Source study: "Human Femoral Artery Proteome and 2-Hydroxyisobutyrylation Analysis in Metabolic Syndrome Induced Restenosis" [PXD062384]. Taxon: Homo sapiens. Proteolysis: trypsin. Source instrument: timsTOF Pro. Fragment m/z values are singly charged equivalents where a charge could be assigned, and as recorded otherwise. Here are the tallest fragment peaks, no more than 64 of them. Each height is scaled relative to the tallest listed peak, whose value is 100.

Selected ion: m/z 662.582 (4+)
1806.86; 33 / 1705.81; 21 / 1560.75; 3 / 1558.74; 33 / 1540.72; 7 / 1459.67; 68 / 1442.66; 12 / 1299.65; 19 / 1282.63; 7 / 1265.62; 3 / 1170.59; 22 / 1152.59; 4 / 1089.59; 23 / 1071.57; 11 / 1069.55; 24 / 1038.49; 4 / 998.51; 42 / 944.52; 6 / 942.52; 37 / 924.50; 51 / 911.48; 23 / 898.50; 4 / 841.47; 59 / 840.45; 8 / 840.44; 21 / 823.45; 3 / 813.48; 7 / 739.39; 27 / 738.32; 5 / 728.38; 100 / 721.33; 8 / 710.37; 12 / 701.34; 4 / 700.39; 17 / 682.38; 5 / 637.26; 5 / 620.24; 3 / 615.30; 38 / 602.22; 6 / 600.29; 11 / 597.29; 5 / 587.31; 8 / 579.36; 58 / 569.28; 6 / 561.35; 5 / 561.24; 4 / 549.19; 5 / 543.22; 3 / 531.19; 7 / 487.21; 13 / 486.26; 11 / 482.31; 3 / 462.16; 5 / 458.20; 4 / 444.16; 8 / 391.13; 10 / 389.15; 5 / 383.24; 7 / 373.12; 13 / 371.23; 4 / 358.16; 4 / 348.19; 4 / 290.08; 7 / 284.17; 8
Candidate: KIEDELITFVC[Carbamidomethyl]ETASATC[Carbamidomethyl]PVVHK (prob. 0.99)
Modifications: carbamidomethylation on C11 and carbamidomethylation on C18
Elemental formula: C115H187N29O38S2
Explained intensity: 90%
Cleavages seen: 19 of 22
Source protein: Collagen alpha-1(XIV) chain (COL14A1, Q05707)
Protein's organism: Homo sapiens
Measured neutral mass: 2646.299 Da
Order taken from the database: K1-E3, H22-K23
Peak labels:
284.17 y2
290.08 internal-C[Carbamidomethyl]E
348.19 internal-TFV
371.23 b3
373.12 internal-C[Carbamidomethyl]ET-H2O
383.24 y3
389.15 internal-VC[Carbamidomethyl]E
391.13 internal-C[Carbamidomethyl]ET
458.20 internal-TC[Carbamidomethyl]PV
482.31 y4
486.26 b4
487.21 internal-IEDE
569.28 y15³⁺
579.36 y5
587.31 a5
597.29 b5-H2O
615.30 b5
700.39 a6
710.37 b6-H2O
721.33 y13-H2O²⁺
728.38 b6
739.39 y6
813.48 a7
823.45 b7-H2O
840.44 y7
841.47 b7
911.48 y8
924.50 b8-H2O
942.52 b8
998.51 y9
1069.55 y10
1071.57 b9-H2O
1089.59 b9
1152.59 y11-H2O
1170.59 y11
1282.63 y12-NH3
1299.65 y12
1442.66 y13-NH3
1459.67 y13
1540.72 y14-H2O
1558.74 y14
1560.75 b13-H2O
1705.81 y15
1806.86 y16